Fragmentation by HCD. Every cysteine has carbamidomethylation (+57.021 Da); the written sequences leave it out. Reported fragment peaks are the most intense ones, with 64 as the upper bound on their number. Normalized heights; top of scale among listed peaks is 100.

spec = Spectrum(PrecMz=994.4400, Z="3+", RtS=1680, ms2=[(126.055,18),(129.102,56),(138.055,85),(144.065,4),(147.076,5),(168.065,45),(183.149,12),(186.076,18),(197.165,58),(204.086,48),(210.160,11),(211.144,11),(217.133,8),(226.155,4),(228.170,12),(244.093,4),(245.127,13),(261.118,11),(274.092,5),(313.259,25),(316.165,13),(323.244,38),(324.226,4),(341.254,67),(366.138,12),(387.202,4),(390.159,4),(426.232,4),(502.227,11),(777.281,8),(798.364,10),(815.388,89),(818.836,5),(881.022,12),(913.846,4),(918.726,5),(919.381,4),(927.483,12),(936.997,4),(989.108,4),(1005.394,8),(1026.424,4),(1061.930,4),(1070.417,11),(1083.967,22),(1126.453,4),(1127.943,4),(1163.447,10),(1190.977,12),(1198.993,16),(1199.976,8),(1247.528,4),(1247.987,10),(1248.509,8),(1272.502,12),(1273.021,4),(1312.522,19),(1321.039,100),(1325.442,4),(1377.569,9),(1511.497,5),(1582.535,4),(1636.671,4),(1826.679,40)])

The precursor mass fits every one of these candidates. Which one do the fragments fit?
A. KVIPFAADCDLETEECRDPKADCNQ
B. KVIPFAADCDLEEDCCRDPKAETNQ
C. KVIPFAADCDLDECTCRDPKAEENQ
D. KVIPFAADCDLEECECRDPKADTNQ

Choice C (KVIPFAADCDLDECTCRDPKAEENQ).

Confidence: 0.99
Assigned peaks:
1321.04: y22++
815.39: y7
341.25: b3
323.24: b3-H2O
313.26: a3
1083.97: b18++
1312.52: y22-NH3++
316.17: internal PFA
245.13: internal PF
881.02: y22+++
228.17: b2
1272.50: y21++
502.23: internal PFAAD
1070.42: y17++
210.16: b2-H2O
261.12: y2
211.14: b2-NH3
1163.45: y19++
798.36: y7-NH3
1377.57: y23++
217.13: internal PF-CO
147.08: y1
818.84: y13++
1636.67: y13
387.20: internal PFAA
226.16: internal PK
1127.94: y18++
390.16: y3
244.09: y2-NH3
426.23: internal PKAE
324.23: b3-NH3